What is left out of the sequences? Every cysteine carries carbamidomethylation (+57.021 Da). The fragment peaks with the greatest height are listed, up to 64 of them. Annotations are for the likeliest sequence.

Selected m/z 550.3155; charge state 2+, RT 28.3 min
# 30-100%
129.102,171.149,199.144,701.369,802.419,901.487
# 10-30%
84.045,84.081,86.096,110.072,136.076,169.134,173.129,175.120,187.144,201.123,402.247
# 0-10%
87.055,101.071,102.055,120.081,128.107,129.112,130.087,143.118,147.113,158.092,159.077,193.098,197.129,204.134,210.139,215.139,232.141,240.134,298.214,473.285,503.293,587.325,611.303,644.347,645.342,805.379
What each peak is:
- y(1) +R, 175.12
- y(2) +G, 232.14
- y(4) +GI, 402.25
- y(5) +A, 473.29
- y(6) +N, 587.33
- y(7) +G, 644.35
- y(8) +G, 701.37
- y(9) +T, 802.42
- y(10) +V, 901.49
- b(2) +VV, 199.14
- b(3) +V, 298.21
- y(1)-NH3, 158.09
- a(2), 171.15
- int. TG, 159.08
- int. VT-CO, 173.13
- int. VT, 201.12
- imm(L/I), 86.10
- imm(N), 87.06
- imm(R), 129.11
Peptide call: VVVTGGNAGIGR (confidence 99%)
Formula: C46H82N16O15
Calculated monoisotopic mass: 1098.6146 Da
Mass error: +1.7 ppm
Matched intensity: 64%
Bond coverage: 9 of 11
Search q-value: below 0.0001
Species: Toxoplasma gondii
Residues whose order the peaks leave open: G9-I10

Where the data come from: The sample under study is from Toxoplasma gondii RH. Recorded for this sample: strain: RH; material: tachyzoites (purified from human foreskin fibroblasts); treatment: biotin 160 µM; time: 18 h; medium: D10 medium on human foreskin fibroblasts; extract: streptavidin pull-down of biotinylated proteins, on-bead trypsin digest. The digestion used trypsin. Note that the instrument was Q Exactive.